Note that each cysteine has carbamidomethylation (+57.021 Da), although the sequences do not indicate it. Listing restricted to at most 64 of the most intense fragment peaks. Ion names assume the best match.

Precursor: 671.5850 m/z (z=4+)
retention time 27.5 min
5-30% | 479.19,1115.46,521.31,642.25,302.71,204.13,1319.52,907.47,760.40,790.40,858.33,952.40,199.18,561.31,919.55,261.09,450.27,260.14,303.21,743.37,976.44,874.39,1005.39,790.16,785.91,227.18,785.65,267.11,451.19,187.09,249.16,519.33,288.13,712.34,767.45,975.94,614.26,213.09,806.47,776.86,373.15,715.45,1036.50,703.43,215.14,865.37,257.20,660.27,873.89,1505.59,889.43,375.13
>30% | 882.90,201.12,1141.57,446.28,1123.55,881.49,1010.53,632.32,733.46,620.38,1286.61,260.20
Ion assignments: 882.90 (y14++), 446.28 (y3), 1123.55 (y9), 733.46 (b6), 1286.61 (y10), 260.20 (y2), 479.19 (internal-PDEH), 907.47 (y7), 760.40 (y6), 561.31 (y4), 919.55 (b7), 743.37 (y6-NH3), 976.44 (y15++ isotope), 874.39 (y14-NH3++), 519.33 (b4), 712.34 (y11++), 975.94 (y15++), 776.86 (y12++), 373.15 (internal-ADW), 715.45 (b6-H2O), 1036.50 (y8), 257.20 (b2), 873.89 (y14-H2O++)
Sequences that fit:
- KKVYITWPDEHYSEFQADWLK, 0.99
Chemical formula: C128H179N29O35
Mass error: -0.4 ppm
Matched intensity: 39%
Bond coverage: 14 of 20
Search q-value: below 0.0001
Protein's organism: Homo sapiens
Observed mass: 2682.311 Da

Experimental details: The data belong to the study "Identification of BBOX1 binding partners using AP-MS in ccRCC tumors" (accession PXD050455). Sample organism: Homo sapiens. Tumor lysates were ultracentrifuged and about 60 mg protein was immunoprecipitated with HA-agarose. Eluates in 8M urea were TCA-precipitated, reduced, alkylated, trypsin-digested and C18-desalted. Technical duplicates were run on Easy nLC 1200 with Q Exactive HF. Experimental condition: material: cell-derived xenograft tumor; extract: HA-agarose immunoprecipitate, tryptic digest. Proteolysis: trypsin. Instrument = Q Exactive HF; fragmentation = HCD.